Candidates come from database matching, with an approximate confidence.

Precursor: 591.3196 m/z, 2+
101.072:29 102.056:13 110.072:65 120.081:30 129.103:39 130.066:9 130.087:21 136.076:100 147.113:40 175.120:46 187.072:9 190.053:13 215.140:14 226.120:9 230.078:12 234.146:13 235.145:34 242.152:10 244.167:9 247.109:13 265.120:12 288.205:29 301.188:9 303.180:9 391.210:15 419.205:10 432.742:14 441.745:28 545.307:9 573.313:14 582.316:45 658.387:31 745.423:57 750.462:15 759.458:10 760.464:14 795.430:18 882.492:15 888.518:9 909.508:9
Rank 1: EGLHSLQEIR
Est. probability: 99%
Mods: none | Elemental formula: C50H84N16O17 | Calculated mass: 1180.6200 Da | Error: +3.9 ppm | Matched intensity: 45% | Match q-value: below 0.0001 | Protein match: MHC class I polypeptide-related sequence A (MICA, Q29983) | Observed mass: 1180.625 Da | Order not fixed by the main ion series: E1-G2, Q7-E8
Labelled peaks:
| m/z | ion |
|---|---|
| 110.07 | H immonium |
| 745.42 | y6 |
| 175.12 | y1 |
| 582.32 | precursor-H2O++ |
| 658.39 | y5 |
| 288.21 | y2 |
| 101.07 | Q immonium |
| 441.75 | y7++ |
| 882.49 | y7 |
| 432.74 | y7-H2O++ |
| 102.06 | a1 |
| 419.21 | b4-H2O |
| 242.15 | int(LQ) |
| 187.07 | b2 |
| 545.31 | y4 |

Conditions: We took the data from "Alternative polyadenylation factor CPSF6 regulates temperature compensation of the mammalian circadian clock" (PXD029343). This one is from Homo sapiens. Experimental condition: strain: U-2 OS; material: cells. The peptides come from proteins digested with trypsin. Instrument: Q Exactive HF; fragmentation: HCD.